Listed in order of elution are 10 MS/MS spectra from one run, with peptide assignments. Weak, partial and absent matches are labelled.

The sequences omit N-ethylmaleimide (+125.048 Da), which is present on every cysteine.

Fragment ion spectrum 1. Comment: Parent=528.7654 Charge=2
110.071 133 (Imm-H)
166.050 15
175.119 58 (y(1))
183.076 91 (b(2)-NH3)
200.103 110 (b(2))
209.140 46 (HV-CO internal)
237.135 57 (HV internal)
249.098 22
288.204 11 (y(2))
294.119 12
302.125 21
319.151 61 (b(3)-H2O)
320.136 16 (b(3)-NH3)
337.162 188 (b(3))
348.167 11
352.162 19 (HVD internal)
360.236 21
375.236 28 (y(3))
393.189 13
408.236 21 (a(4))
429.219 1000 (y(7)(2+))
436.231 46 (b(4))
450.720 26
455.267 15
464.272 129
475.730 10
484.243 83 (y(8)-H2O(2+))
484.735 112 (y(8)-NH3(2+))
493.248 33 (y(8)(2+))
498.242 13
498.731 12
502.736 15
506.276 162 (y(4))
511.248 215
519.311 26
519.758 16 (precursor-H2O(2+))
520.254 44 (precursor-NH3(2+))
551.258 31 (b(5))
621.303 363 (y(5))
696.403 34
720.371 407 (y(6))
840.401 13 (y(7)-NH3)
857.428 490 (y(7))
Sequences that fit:
- AQHVDMSIR [0.99]

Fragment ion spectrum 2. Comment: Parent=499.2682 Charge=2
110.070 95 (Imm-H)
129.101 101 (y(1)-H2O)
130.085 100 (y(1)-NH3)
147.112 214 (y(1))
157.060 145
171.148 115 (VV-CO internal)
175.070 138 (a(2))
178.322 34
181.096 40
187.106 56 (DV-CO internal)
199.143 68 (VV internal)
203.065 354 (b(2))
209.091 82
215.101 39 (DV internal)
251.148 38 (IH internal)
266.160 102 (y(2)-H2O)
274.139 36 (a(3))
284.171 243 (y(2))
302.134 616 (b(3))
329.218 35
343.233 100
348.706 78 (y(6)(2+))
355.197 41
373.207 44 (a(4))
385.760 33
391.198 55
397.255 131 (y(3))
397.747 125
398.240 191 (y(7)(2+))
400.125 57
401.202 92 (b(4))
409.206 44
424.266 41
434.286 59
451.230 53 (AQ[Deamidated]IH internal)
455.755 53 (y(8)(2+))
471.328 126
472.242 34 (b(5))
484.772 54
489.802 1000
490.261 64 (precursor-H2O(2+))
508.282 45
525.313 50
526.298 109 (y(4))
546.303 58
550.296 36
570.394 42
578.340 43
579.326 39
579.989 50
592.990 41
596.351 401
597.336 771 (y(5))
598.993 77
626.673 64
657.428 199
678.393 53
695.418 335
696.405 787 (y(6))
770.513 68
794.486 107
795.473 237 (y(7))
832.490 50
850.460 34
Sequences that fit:
- SDVVAQ[Deamidated]IHK [0.98]

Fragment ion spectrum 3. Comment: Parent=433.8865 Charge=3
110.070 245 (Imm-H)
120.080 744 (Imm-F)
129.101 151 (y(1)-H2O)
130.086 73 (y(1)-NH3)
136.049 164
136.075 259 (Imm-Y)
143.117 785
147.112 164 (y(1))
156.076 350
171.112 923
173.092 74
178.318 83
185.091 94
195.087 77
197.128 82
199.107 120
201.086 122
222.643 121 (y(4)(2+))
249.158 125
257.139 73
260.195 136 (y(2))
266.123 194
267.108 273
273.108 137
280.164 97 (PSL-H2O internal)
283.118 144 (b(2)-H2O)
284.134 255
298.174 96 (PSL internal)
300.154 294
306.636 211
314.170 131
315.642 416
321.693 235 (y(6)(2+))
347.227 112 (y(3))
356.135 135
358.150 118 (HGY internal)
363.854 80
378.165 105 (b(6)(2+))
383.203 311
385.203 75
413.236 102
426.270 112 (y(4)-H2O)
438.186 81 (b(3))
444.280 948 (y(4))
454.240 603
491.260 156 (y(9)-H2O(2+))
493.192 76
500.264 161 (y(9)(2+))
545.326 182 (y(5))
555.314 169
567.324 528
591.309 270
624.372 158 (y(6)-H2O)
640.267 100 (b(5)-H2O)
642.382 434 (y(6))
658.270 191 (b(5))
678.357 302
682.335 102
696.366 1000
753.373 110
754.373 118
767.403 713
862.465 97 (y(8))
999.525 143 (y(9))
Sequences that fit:
- FH[Oxidation]HGYPTPSLK [0.75]

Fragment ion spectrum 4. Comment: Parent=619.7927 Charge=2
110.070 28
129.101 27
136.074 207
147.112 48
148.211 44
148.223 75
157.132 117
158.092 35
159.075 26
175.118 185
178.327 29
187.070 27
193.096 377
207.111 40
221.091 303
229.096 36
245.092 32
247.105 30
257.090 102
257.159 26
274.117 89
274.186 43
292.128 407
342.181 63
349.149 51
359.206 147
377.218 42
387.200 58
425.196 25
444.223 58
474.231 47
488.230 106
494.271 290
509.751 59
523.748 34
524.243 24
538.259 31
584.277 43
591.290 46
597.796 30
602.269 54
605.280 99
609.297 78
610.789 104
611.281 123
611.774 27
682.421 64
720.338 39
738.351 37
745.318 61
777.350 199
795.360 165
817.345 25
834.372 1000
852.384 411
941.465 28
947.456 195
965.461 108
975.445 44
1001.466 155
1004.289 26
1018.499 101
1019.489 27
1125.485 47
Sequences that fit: unassigned

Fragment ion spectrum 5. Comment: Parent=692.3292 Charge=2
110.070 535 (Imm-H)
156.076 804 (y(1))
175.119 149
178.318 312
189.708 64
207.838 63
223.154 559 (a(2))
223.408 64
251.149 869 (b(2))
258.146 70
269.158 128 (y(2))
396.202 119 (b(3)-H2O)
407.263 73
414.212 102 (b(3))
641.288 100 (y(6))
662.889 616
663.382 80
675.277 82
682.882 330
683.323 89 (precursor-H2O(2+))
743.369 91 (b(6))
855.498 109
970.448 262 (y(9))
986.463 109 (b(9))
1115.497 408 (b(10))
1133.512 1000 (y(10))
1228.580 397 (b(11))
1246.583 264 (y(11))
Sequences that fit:
- HLYSLEAGDEIH [0.99]

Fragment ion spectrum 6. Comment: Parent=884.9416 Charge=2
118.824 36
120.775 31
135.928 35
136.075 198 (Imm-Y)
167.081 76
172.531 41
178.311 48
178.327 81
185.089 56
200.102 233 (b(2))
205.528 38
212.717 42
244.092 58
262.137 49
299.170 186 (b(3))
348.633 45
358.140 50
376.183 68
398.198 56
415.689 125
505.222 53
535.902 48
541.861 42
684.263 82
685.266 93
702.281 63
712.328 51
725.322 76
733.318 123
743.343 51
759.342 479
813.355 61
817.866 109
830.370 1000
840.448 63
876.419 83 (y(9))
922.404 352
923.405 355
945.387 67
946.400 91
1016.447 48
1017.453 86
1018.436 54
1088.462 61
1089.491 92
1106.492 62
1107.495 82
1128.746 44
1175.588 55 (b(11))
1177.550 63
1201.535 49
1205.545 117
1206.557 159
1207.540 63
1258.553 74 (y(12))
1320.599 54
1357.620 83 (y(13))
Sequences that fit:
- AQVIVMNHPGQIGNGYA [0.80]

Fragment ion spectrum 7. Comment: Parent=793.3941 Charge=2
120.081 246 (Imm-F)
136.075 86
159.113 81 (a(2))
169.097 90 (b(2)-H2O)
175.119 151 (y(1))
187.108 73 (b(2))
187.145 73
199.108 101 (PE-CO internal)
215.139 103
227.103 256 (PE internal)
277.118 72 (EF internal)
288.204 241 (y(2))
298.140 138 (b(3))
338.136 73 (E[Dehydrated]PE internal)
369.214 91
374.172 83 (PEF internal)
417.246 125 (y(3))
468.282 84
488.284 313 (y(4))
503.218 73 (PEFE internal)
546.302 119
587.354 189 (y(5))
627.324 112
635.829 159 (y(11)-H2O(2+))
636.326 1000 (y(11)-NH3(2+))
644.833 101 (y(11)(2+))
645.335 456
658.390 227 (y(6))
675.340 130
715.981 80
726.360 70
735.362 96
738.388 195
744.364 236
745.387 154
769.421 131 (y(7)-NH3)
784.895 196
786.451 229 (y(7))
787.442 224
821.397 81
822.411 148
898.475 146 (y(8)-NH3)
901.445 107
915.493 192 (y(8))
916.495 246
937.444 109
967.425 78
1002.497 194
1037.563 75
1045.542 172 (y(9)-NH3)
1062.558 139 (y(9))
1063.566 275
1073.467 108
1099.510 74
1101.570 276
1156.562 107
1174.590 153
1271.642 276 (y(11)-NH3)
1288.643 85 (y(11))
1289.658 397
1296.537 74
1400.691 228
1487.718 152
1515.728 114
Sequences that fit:
- VSE[Dehydrated]PEFEQAVAEIR [0.70]
- VSEPE[Dehydrated]FEQAVAEIR [0.15]
- VS[Dehydrated]EPEFEQAVAEIR [0.05]
These differ only in where the modification sits.

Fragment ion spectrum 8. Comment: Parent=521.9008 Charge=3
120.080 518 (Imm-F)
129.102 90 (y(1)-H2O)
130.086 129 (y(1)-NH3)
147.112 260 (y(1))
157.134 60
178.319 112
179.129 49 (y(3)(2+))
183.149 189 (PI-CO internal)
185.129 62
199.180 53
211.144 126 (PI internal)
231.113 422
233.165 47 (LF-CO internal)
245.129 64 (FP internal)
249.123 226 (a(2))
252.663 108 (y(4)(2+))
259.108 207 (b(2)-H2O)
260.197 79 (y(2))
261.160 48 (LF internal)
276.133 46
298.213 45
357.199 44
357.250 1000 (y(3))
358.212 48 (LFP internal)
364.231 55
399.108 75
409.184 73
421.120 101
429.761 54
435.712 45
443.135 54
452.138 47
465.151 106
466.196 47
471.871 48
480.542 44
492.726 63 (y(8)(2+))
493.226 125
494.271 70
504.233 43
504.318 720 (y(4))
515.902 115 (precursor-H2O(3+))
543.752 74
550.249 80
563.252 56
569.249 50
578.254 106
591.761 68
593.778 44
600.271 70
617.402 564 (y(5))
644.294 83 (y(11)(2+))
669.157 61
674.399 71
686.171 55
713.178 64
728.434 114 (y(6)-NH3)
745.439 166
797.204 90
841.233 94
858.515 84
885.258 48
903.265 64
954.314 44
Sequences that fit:
- EFTTTDAQLFPIK + an iron(III) ion in place of three protons (+52.911 Da) (site open) [0.90]

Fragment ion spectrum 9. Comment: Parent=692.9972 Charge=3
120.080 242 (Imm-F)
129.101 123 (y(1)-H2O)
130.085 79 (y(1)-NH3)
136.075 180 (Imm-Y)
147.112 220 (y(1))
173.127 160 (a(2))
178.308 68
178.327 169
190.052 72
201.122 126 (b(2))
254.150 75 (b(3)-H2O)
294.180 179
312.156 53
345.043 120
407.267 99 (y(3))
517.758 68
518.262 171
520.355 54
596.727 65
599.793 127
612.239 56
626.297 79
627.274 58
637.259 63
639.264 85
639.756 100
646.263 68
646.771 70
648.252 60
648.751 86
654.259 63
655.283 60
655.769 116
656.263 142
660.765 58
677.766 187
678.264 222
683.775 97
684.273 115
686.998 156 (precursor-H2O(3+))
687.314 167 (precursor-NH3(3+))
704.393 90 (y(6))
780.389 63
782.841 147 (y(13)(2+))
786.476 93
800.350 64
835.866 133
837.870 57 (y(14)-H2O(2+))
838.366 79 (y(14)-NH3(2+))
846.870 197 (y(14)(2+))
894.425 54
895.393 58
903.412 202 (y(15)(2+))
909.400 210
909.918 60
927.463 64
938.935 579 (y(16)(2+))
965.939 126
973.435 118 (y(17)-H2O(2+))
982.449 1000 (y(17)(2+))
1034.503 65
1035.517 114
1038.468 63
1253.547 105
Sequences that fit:
- ISALQSYSELNEPEAFLK with a calcium ion in place of two protons (+37.947 Da); the site is not settled [0.40]

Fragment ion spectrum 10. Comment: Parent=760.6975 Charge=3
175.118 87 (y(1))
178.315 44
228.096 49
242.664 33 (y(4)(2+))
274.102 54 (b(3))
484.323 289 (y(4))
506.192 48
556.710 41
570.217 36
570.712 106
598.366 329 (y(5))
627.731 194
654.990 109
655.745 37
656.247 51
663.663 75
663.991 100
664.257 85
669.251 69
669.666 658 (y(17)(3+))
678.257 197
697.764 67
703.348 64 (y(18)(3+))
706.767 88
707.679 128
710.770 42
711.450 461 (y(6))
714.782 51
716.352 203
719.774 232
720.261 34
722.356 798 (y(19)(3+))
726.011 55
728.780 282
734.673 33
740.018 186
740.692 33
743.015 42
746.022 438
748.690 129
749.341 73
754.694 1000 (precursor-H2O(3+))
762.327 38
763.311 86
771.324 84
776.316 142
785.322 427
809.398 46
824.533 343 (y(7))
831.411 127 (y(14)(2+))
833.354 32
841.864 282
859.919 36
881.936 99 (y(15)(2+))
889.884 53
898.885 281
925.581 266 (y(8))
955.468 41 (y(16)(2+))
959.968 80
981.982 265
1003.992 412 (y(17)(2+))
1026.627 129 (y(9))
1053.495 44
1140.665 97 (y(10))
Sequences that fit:
- DGTPFTPEQENTTLLNPLVR and a calcium ion in place of two protons (+37.947 Da), position not fixed by the fragments [0.90]

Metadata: The study's record names Yarrowia lipolytica and Rhodotorula toruloides. The sample: strain: IFO0880; material: cells; method: label-free data-dependent acquisition, Orbitrap Fusion Lumos. Digestion protease: trypsin. Ion dissociation was performed by HCD.